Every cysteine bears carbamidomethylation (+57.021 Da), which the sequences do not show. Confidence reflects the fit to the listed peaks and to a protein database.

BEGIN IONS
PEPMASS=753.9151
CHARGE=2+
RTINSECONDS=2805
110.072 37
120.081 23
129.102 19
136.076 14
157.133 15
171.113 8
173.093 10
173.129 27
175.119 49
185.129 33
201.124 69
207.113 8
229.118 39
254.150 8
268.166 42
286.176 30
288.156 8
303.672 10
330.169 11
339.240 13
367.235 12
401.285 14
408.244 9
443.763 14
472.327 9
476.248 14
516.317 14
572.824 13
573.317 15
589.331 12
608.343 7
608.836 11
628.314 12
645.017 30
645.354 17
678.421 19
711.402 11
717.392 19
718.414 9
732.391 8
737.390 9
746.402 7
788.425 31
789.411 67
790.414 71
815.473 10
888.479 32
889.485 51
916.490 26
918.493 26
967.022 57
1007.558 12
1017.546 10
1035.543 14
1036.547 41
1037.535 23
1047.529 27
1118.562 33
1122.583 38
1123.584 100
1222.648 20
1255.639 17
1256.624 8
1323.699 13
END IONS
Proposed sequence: LATVSFVGTDDLLR - 99%
Mods: none | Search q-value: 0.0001 | Protein match: Amino acid ABC transporter substrate-binding protein (WK53_20040, A0AAW3N6B0) | Protein positions: 266-279 | Order not shown by the fragments: L1-A2, T9-D10
Matched peaks: 120.081 -> F immonium; 157.133 -> a2; 175.119 -> y1; 185.129 -> b2; 268.166 -> b3-H2O; 286.176 -> b3; 288.156 -> internal-TVS; 367.235 -> b4-H2O; 401.285 -> y3; 516.317 -> y4; 718.414 -> b7; 732.391 -> y6; 789.411 -> y7; 888.479 -> y8; 1017.546 -> y9-H2O; 1035.543 -> y9; 1122.583 -> y10

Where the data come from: The sample was prepared from Burkholderia sp. H5.7(2011). Conditions of this sample: strain: SRS-46; genome: SAMN08567954; material: cells; treatment: untreated (no uranium); dose: 0 µM uranium; time: 1 day; medium: 4 M medium with 0.04% yeast extract. Peptides were produced with trypsin as the protease. The instrument was Q Exactive.